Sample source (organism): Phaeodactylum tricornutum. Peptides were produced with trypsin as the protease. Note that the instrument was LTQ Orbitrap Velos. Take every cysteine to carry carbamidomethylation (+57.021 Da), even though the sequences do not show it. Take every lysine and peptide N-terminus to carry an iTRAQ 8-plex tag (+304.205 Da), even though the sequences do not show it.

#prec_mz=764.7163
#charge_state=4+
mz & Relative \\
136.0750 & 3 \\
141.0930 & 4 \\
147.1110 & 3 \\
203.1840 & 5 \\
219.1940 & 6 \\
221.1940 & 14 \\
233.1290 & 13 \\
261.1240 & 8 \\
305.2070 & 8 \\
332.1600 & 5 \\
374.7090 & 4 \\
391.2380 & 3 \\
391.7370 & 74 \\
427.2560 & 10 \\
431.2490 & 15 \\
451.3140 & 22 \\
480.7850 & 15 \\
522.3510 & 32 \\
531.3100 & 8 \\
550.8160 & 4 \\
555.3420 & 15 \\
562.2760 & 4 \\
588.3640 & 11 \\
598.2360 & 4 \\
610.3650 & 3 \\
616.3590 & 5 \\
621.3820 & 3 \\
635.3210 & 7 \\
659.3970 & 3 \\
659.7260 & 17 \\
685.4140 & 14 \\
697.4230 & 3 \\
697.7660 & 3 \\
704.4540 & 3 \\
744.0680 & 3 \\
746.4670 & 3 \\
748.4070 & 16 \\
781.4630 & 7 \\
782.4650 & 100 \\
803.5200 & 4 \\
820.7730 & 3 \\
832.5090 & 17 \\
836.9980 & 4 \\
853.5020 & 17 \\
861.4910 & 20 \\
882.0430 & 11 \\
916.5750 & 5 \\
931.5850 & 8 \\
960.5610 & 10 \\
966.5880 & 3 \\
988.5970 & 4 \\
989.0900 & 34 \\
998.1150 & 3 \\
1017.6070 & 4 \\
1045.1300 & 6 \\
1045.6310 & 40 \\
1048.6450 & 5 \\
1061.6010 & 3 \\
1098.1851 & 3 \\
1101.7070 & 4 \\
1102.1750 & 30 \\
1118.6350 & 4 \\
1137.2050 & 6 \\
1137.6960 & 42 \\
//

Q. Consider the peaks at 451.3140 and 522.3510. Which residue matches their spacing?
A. The difference is 71.0370, which corresponds to alanine (A), residue mass 71.0371.

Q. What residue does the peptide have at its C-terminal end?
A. K = lysine.

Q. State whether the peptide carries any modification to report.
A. No, there is none to report.

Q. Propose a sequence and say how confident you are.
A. SQDILVTGIKVVDLLAPYAK
Confidence in the match: 99%

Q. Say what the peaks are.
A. 782.4650 -> y4 | 391.7370 -> y4^2+ | 1137.6960 -> b16^2+ | 1045.6310 -> b14^2+ | 989.0900 -> b13^2+ | 522.3510 -> y2 | 1102.1750 -> b15^2+ | 451.3140 -> y1 | 861.4910 -> b5 | 853.5020 -> y5 | 832.5090 -> b10^2+ | 748.4070 -> b4 | 685.4140 -> y3 | 233.1290 -> PY-CO internal | 882.0430 -> b11^2+ | 960.5610 -> b6 | 427.2560 -> y5^2+ | 261.1240 -> PY internal | 931.5850 -> b12^2+ | 635.3210 -> b3 | 1048.6450 -> y14^2+ | 332.1600 -> APY internal | 1118.6350 -> b8 | 136.0750 -> immonium Y | 1098.1851 -> y15^2+ | 746.4670 -> KVVD internal | 998.1150 -> y13^2+ | 1061.6010 -> b7 | 966.5880 -> y6 | 704.4540 -> TGIK internal

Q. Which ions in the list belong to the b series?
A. b3, b4, b5, b6, b7, b8, b10, b11, b12, b13, b14, b15 and b16.

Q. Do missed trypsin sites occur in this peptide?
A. 1, located after K10.

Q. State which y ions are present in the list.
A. y1, y2, y3, y4, y5, y6, y13, y14 and y15.